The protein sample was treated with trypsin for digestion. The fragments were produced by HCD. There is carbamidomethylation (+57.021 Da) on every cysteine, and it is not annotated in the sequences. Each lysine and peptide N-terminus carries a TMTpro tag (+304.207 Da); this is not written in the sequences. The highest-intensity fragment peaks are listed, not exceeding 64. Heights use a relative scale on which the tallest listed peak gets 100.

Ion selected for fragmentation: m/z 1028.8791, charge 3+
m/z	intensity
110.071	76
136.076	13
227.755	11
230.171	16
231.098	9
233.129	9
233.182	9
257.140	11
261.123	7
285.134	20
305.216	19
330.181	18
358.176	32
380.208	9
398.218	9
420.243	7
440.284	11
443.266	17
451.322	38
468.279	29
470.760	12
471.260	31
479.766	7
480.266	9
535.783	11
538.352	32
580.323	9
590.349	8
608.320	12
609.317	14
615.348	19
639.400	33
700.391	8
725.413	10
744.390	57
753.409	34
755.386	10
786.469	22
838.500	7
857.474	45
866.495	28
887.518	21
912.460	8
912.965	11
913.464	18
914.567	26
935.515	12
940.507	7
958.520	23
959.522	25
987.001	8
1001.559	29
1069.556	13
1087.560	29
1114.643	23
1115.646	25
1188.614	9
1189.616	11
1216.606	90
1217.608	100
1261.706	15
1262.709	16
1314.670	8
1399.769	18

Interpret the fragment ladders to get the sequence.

In neutral form, the 3+ precursor at m/z 1028.8791 has a mass of 3083.615 Da.

The y series goes from the C-terminus, and its starting value is water plus a proton (19.018):
y1 451.322: +432.304 = K(+304.21)
y2 538.352: +87.030 = S
y3 639.400: +101.048 = T
y4 786.469: +147.069 = F
y5 887.518: +101.049 = T
y6 1001.559: +114.041 = N
y7 1114.643: +113.084 = L/I
y8 1261.706: +147.063 = F
Spacing between the final y ion and MH+: 1822.92 = a gap of unknown composition

b ladder (N-terminus first), start = proton (1.007):
b1 468.279: +467.272 = Y with the terminal +304.21
b2 615.348: +147.069 = F
b3 744.390: +129.042 = E
b4 857.474: +113.084 = L/I
b5 958.520: +101.046 = T
b6 1087.560: +129.040 = E
b7 1216.606: +129.046 = E

Across the two ladders, b 1216.606 to the complement of y 1261.706: 607.32 = a gap of unknown composition

What the steps support is YFELTEE<gap 607.32>FLNTFTSK; they leave the rest open. L stands for leucine or isoleucine, which have the same mass.

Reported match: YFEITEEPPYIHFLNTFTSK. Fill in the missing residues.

607.32 = PPYIH (calculated 607.312)
Peptide mass: 3083.614 Da (calculated).

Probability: 99%
Fragment assignments:
1217.608  b7 isotope
1216.606  b7
110.071  immonium H
744.390  b3
857.474  b4
451.322  y1
639.400  y3
538.352  y2
358.176  int PPY
471.260  int PPYI
1001.559  y6
1087.560  b6
468.279  b1
959.522  b5 isotope
1115.646  y7 isotope
958.520  b5
1114.643  y7
786.469  y4
887.518  y5
285.134  int HF
615.348  b2
305.216  whole tag
913.464  b12++ 2nd isotope
1262.709  y8 isotope
1261.706  y8
136.076  immonium Y
1069.556  b6-H2O
608.320  int PPYIH
440.284  a1
1189.616  a7 isotope
912.965  b12++ isotope
257.140  int HF-CO
755.386  int PPYIHF
233.129  int PY-CO
1188.614  a7
398.218  int IHF
231.098  int TE
912.460  b12++
940.507  b5-H2O
261.123  int PY